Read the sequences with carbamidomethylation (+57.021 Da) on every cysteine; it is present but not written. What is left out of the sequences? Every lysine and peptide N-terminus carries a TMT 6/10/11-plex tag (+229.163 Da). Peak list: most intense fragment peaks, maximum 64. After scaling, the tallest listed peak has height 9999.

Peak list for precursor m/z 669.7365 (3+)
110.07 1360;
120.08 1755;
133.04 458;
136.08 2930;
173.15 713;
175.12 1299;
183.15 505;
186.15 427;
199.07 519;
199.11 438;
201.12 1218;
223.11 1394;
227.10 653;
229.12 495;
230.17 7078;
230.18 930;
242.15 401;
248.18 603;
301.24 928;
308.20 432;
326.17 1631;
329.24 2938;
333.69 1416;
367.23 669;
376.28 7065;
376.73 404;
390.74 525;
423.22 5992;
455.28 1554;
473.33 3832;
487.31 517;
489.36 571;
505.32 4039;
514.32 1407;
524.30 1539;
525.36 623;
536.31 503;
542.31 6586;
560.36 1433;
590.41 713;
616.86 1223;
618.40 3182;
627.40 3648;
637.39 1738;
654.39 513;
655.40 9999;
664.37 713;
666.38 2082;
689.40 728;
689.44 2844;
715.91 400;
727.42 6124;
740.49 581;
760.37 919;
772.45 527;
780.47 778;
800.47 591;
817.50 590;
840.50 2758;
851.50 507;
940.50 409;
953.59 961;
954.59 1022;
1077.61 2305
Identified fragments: y1 (376.28), y2 (505.32), y3 (618.40), y4 (689.44), y5 (817.50), b3 (455.28), b4 (542.31), b5 (655.40), b9 (1077.61), y2-H2O (487.31), y5-NH3 (800.47), b4-H2O (524.30), b5-H2O (637.39), a4 (514.32), a5 (627.40), int(LPP) (308.20), int(PLD) (326.17), int(PPLD) (423.22), int(PPLDL) (536.31), int(PPLDLQ) (664.37), cleaved tag (230.17)
Shortlist: {"PGASLPPLDLQALEK": "confident"}
Modified residues: only the fixed ones
Calculated monoisotopic mass: 2006.1818 Da
Explained intensity: 56%
Cleavages seen: 9 of 14
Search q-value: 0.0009
Organism: Homo sapiens
Neutral mass: 2006.188 Da
Stretches of unproven order: P1-A3, P6-D9

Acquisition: Sample organism: Homo sapiens. The sample: run type: fraction series; material: cells; fraction: 6. Proteins were subjected to digestion with trypsin. MS instrument: Q Exactive HF | fragmentation: HCD.